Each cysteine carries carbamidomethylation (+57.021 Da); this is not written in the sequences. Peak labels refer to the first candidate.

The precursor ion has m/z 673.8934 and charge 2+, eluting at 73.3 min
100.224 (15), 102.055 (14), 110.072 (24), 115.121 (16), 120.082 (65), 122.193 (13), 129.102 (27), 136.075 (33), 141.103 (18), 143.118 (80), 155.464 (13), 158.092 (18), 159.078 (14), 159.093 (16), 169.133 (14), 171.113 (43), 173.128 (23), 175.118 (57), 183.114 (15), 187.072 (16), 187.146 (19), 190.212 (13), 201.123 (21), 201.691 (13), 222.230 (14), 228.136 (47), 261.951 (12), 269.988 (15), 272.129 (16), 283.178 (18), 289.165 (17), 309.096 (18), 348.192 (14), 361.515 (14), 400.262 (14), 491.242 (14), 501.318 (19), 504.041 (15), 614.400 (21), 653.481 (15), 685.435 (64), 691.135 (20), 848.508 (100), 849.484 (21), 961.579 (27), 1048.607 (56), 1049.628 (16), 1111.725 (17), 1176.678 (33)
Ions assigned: 136.075 = Imm-Y; 143.118 = a2; 158.092 = y1-NH3; 159.078 = int AS; 171.113 = b2; 173.128 = int SL-CO; 175.118 = y1; 183.114 = int SL-H2O; 201.123 = int SL; 228.136 = b3; 289.165 = y2; 348.192 = int LYA; 501.318 = y4; 614.400 = y5; 685.435 = y6; 848.508 = y7; 961.579 = y8; 1048.607 = y9; 1176.678 = y11
Leading candidate: GIGASLYALLVNR, very strong
Formula: C61H103N17O17 | Mass error: +0.3 ppm | Bonds covered: 10 of 12 | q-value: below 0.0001 | Species: Mycobacterium tuberculosis | Neutral mass: 1345.772 Da

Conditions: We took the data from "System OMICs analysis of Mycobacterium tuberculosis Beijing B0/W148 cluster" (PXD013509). Organism of origin: Mycobacterium tuberculosis. Protease used: trypsin. Spectrometer: Q Exactive.